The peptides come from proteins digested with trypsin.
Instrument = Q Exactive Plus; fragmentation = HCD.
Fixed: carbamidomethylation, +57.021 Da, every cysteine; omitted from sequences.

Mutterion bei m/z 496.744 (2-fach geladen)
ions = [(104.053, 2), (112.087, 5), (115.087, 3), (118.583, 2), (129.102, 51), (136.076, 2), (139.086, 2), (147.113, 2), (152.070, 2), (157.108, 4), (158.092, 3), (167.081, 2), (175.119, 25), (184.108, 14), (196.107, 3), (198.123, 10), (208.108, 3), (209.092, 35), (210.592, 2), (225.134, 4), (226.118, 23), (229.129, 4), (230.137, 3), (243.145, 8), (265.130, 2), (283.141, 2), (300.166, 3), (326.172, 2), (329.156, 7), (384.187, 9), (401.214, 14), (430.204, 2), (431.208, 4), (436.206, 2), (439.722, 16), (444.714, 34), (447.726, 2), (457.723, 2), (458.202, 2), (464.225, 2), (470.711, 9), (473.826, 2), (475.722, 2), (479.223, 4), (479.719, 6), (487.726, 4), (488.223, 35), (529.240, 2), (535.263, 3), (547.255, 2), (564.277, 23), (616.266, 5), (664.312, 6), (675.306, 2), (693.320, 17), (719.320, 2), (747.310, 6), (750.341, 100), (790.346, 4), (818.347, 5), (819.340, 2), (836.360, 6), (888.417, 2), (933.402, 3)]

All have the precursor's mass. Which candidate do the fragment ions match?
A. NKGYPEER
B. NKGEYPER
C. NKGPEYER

NKGEYPER, option B. Match counts for b and y ions: 6 for A, 8 for B and 6 for C.

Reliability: confident
Peak identities:
mz,ion
750.341,y(6)
175.119,y(1)
564.277,y(4)
226.118,b(2)-NH3
693.320,y(5)
439.722,y(7)++
401.214,y(3)
384.187,y(3)-NH3
243.145,b(2)
112.087,imm R-NH3
431.208,y(7)-NH3++
225.134,b(2)-H2O
157.108,y(1)-H2O
158.092,y(1)-NH3
300.166,b(3)
283.141,b(3)-NH3
675.306,y(5)-H2O
136.076,imm Y
547.255,y(4)-NH3